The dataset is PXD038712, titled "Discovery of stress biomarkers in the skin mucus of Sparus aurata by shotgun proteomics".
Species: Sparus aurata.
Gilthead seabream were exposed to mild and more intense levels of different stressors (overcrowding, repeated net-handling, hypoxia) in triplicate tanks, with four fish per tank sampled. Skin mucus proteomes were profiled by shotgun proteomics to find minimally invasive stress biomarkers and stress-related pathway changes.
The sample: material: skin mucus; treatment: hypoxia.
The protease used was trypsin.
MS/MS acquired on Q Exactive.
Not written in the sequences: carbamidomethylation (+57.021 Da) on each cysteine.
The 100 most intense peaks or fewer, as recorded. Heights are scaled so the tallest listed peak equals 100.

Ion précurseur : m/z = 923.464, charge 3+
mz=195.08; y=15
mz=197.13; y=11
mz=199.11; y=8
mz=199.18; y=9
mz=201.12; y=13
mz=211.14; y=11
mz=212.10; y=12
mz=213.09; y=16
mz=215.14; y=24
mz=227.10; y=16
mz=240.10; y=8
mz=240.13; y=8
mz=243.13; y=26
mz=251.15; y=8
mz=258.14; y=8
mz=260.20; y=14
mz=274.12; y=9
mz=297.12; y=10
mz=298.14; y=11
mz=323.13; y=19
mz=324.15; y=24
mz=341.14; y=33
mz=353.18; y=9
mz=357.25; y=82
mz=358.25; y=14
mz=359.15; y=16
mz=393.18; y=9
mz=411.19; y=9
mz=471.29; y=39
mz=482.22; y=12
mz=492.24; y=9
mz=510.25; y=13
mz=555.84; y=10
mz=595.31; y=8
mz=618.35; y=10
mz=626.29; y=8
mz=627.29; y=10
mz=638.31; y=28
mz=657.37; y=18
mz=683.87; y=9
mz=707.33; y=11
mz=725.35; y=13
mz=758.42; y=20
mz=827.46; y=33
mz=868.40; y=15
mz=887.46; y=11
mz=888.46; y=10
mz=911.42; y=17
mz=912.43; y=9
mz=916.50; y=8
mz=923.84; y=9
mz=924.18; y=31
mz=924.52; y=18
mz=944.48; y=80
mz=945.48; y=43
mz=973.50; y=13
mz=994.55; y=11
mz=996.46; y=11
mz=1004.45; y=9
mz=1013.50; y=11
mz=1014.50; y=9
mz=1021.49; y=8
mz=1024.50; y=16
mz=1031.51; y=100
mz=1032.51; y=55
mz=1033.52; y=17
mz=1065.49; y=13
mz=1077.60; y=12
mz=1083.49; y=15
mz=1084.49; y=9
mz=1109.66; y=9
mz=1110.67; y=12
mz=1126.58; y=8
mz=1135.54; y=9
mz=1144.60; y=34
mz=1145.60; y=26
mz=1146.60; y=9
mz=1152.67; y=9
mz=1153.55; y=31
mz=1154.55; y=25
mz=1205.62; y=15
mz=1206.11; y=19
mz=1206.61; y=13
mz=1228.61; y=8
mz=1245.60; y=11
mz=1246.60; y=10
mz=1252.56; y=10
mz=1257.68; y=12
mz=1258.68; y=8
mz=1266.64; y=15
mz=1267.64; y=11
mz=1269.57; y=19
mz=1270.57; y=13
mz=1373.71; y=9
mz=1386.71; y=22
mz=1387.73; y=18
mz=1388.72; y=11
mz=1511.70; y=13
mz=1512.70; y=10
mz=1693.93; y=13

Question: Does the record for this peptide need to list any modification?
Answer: No.

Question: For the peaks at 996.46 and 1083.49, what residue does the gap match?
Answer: A gap of 87.03 fits serine (S), residue mass 87.03.

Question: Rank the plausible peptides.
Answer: ETQPPESVQSWIELLSGETWNPLK 99%

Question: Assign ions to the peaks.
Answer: internal PE-CO at 199.11, internal LS at 201.12, internal PL at 211.14, internal NP at 212.10, b2-H2O at 213.09, internal IE-CO at 215.14, internal PE at 227.10, internal LSG-H2O at 240.13, internal IE at 243.13, internal LSG at 258.14, y2 at 260.20, internal SW at 274.12, internal PPE at 324.15, b3-H2O at 341.14, y3 at 357.25, y3 iso1 at 358.25, b3 at 359.15, internal PPES at 411.19, y4 at 471.29, internal PPESV at 510.25, internal PPESVQ at 638.31, y5 at 657.37, y6 at 758.42, b8 at 868.40, y7 at 887.46, y7 iso1 at 888.46, y8 at 944.48, y8 iso1 at 945.48, b9 at 996.46, y9-H2O at 1013.50, y9-H2O iso1 at 1014.50, y9 at 1031.51, y9 iso1 at 1032.51, y9 iso2 at 1033.52, b10-H2O at 1065.49, b10 at 1083.49, b10 iso1 at 1084.49, y10-H2O at 1126.58, y10 at 1144.60, y10 iso1 at 1145.60, y10 iso2 at 1146.60, y21(2+) at 1205.62, y21(2+) iso1 at 1206.11, y21(2+) iso2 at 1206.61, y11 at 1257.68, y11 iso1 at 1258.68, b11 at 1269.57, b11 iso1 at 1270.57, y12 at 1386.71, y12 iso1 at 1387.73, y12 iso2 at 1388.72, b13 at 1511.70, b13 iso1 at 1512.70

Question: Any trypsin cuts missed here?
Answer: No missed cleavages.

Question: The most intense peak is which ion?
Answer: Ion: y9. m/z: 1031.51. Corresponds to the last 9 residues (SGETWNPLK), charge 1+.

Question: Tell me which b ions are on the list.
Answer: b3, b8, b9, b10, b11 and b13.

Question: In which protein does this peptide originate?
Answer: Golgi phosphoprotein 3 (LOC115592890, A0A671UP43), residues 137 to 160.